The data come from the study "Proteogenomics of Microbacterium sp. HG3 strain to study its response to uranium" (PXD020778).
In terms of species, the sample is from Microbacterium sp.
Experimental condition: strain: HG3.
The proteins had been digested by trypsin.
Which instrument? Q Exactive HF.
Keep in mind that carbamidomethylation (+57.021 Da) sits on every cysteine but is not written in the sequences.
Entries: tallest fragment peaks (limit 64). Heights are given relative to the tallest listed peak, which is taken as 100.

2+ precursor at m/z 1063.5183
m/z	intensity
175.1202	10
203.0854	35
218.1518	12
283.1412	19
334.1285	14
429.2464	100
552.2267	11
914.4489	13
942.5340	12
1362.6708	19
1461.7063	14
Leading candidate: AMMAFLVDAYVEEQVPNAK
How sure: 90%
Molecular formula: C95H148N22O29S2
Mass error: -0.2 ppm
Share of listed intensity explained: 91%
Backbone bonds with an ion: 8 of 18
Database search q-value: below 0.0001
Residues the ladder does not order: A1-M2, A4-F5, D8-V11, E12-V15, P16-N17, A18-K19
Assignments:
218.1518 y2 +AK
429.2464 y4 +PN
914.4489 y8
1362.6708 y12
1461.7063 y13 +V
203.0854 b2 +AM
334.1285 b3 +M
552.2267 b5 +AF
283.1412 int(PNA)